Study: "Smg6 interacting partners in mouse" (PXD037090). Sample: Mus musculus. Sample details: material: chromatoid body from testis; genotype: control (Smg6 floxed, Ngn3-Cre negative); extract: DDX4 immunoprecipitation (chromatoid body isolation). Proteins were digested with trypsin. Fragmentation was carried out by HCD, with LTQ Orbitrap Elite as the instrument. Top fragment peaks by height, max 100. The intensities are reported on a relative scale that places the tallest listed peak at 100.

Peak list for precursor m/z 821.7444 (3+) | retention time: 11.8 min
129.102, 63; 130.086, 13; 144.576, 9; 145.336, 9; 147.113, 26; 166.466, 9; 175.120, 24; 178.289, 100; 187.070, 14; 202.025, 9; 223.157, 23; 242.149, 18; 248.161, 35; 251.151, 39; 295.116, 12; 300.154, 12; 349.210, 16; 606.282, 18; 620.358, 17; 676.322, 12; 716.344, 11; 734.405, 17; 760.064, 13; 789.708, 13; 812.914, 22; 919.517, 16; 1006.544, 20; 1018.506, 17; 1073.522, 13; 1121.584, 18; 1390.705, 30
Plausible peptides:
#1 ADLQEKEAQESLDSGKNTAVTTK [0.99]
Mods: none
Formula: C101H171N29O42
Calculated monoisotopic mass: 2462.2136 Da
Backbone bonds with an ion: 11 of 22
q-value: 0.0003
From protein: Tetratricopeptide repeat protein 12 (Ttc12, Q8BW49)
Location: 223-245
Species: Mus musculus
Order taken from the database: A1-D2, E5-L12, G15-K16, T18-V20
Identified fragments: y1-H2O 129.102, y1-NH3 130.086, y1 147.113, b2 187.070, int(LQ) 242.149, y2 248.161, y5-H2O++ 251.151, b3 300.154, y3 349.210, b11-H2O++ 606.282, y6 620.358, y7 734.405, y9 919.517, y10 1006.544, y19++ 1018.506, y20-H2O++ 1073.522, y11 1121.584